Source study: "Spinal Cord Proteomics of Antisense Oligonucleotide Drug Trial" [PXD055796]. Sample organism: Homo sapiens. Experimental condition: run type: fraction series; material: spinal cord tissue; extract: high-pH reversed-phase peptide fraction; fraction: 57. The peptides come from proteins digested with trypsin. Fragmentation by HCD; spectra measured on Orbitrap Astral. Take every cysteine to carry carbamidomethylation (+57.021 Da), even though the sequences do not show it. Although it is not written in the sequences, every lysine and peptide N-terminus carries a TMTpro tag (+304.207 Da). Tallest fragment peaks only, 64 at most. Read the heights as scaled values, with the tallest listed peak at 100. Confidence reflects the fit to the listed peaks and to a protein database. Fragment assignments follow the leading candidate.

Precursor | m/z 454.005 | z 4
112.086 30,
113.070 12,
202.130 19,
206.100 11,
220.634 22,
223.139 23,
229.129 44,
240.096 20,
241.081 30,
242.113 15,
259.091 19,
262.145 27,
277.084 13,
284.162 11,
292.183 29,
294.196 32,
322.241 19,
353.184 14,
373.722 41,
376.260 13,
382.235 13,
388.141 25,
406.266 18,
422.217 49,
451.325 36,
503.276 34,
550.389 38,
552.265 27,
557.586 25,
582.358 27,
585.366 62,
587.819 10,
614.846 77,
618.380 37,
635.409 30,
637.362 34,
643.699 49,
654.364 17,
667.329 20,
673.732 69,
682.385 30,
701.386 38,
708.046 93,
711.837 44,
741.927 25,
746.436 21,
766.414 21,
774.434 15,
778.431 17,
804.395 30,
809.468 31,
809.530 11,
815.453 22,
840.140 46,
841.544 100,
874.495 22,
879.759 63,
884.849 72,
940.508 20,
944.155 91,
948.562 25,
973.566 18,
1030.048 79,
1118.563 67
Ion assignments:
ion	m/z
y1	451.325
y2	582.358
b3	618.380
b4	746.436
b5	874.495
b6	973.566
Possible identities:
- ALEQQVEEMK (prob. 0.90)
Calculated monoisotopic mass: 1811.9948 Da; Matched intensity: 7%; Cleavages seen: 6 of 9; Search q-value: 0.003; From protein: Myosin-9 (MYH9, P35579); Position in protein: 1529-1538; Neutral mass: 1811.991 Da; Order taken from the database: A1-E3